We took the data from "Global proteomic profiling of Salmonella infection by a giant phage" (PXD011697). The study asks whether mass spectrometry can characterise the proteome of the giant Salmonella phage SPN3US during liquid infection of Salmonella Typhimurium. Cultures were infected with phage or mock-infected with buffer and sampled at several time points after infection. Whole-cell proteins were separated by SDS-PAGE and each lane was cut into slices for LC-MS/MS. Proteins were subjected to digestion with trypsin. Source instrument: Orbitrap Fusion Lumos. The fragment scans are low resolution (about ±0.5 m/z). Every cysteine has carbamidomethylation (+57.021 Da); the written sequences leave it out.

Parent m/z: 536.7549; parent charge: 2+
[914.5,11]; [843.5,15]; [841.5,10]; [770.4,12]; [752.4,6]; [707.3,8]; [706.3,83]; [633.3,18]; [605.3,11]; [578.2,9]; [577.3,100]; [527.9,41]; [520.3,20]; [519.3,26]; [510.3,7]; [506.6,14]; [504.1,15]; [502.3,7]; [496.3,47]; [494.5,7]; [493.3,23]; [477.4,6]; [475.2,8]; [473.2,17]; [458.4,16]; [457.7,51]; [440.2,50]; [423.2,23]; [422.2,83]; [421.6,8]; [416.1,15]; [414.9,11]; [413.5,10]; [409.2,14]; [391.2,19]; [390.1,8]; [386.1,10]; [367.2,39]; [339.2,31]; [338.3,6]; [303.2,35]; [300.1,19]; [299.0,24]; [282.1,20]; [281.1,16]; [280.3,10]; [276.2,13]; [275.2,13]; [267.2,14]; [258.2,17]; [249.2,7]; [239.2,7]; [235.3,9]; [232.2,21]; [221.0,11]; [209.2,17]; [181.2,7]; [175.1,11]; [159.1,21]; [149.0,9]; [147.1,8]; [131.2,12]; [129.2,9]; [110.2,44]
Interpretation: SAAHEHHAGR - 99%
Monoisotopic mass: 1071.4958 Da; Error: -0.6 ppm; Matched intensity: 62%; Neutral mass: 1071.495 Da
Peak annotations:
[914.5,11] y8; [843.5,15] y7; [841.5,10] b8; [770.4,12] b7; [752.4,6] b7-H2O; [707.3,8] y6 13C; [706.3,83] y6; [633.3,18] b6; [605.3,11] a6; [578.2,9] y5 13C; [577.3,100] y5; [527.9,41] p-H2O^2+; [520.3,20] n/a; [519.3,26] n/a; [510.3,7] n/a; [506.6,14] n/a; [504.1,15] n/a; [502.3,7] n/a; [496.3,47] b5; [494.5,7] n/a; [493.3,23] y9^2+; [477.4,6] n/a; [475.2,8] n/a; [473.2,17] n/a; [458.4,16] n/a; [457.7,51] y8^2+; [440.2,50] y4; [423.2,23] n/a; [422.2,83] y4-H2O or y7^2+; [421.6,8] n/a; [416.1,15] n/a; [414.9,11] n/a; [413.5,10] n/a; [409.2,14] n/a; [391.2,19] n/a; [390.1,8] n/a; [386.1,10] n/a; [367.2,39] b4; [339.2,31] a4; [338.3,6] n/a; [303.2,35] y3; [300.1,19] n/a; [299.0,24] n/a; [282.1,20] n/a; [281.1,16] n/a; [280.3,10] n/a; [276.2,13] n/a; [275.2,13] n/a; [267.2,14] n/a; [258.2,17] n/a; [249.2,7] n/a; [239.2,7] n/a; [235.3,9] n/a; [232.2,21] y2; [221.0,11] n/a; [209.2,17] n/a; [181.2,7] n/a; [175.1,11] y1; [159.1,21] b2; [149.0,9] n/a; [147.1,8] n/a; [131.2,12] a2; [129.2,9] n/a; [110.2,44] imm H